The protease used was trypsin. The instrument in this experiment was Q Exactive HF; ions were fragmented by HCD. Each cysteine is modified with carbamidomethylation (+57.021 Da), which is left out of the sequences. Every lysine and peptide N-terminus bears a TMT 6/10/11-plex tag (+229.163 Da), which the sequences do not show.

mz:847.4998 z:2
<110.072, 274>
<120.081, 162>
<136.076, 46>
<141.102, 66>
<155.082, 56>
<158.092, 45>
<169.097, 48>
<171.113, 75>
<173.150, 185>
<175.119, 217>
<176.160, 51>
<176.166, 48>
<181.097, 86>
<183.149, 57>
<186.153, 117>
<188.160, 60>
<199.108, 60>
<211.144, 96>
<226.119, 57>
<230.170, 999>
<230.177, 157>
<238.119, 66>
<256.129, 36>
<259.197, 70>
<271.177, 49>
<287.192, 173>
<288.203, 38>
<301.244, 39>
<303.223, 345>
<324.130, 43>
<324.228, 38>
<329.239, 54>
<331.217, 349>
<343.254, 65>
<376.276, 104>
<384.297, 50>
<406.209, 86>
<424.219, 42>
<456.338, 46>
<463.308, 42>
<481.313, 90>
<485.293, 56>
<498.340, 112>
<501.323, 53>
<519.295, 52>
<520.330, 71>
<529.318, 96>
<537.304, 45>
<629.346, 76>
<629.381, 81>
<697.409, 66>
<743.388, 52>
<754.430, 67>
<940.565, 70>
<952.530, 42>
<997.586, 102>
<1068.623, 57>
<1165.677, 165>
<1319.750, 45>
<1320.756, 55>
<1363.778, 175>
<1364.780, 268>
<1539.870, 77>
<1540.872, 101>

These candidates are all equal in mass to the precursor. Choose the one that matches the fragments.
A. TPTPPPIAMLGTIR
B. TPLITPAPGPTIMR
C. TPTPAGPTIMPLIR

Answer: C
The number of matched b and y ions is 7 for A, 3 for B and 14 for C.

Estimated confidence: almost certain
What each peak is: y1-NH3 158.092, y1 175.119, internal-PAG 226.119, tag ion 230.170, internal-GPT-H2O 238.119, internal-GPT 256.129, y2-NH3 271.177, y2 288.203, a1 303.223, internal-PLI 324.228, b1 331.217, internal-PTPAG 424.219, y4-NH3 481.313, y4 498.340, a3 501.323, b3 529.318, internal-PAGPTI 537.304, y5 629.381, b5 697.409, b6 754.430, y8 940.565, b8 952.530, y9 997.586, y10 1068.623, y11 1165.677, y13 1363.778, y13 M+1 1364.780